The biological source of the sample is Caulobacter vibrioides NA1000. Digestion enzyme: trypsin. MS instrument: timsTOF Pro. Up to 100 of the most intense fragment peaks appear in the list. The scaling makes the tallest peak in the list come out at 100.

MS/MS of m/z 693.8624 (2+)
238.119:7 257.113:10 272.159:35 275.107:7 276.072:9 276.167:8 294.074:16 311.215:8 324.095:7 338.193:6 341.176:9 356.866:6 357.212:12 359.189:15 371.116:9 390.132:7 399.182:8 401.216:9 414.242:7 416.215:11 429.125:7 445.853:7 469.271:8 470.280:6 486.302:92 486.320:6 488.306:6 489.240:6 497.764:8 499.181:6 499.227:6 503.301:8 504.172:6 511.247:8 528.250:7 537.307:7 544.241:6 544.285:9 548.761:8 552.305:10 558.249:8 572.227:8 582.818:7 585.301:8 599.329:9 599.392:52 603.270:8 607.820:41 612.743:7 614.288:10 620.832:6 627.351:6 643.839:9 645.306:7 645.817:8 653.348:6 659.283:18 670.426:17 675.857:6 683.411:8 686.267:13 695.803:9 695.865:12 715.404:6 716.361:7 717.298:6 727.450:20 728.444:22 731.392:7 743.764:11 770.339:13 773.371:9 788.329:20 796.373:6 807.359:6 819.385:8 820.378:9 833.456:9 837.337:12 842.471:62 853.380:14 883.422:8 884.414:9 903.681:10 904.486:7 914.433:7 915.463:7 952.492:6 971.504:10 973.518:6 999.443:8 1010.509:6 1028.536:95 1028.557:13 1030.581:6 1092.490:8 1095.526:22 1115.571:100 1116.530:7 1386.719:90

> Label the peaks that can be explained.
276.167,y2 +TR
486.302,y4 +PL
599.392,y5 +L
670.426,y6 +A
727.450,y7 +G
842.471,y8 +D
971.504,y9 +E
1028.536,y10 +G
1115.571,y11 +S
607.820,y12(2+) +V
272.159,b3 +TAV
359.189,b4 +S
416.215,b5 +G
717.298,b8 +EDG
788.329,b9 +A
469.271,y4-NH3
1010.509,y10-H2O
341.176,b4-H2O
770.339,b9-H2O
883.422,b10-H2O
1386.719,parent

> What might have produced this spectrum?
TAVSGEDGALPLTR (almost certain, 99%)

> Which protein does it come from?
2-oxoacid ferredoxin oxidoreductase Vor (vor, A0A0H3CCR2), residues 972 to 985.

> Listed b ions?
b3, b4, b5, b8 and b9.

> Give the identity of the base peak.
m/z 1115.571 is y11: the last 11 residues (SGEDGALPLTR), charge 1+.

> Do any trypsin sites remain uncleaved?
No.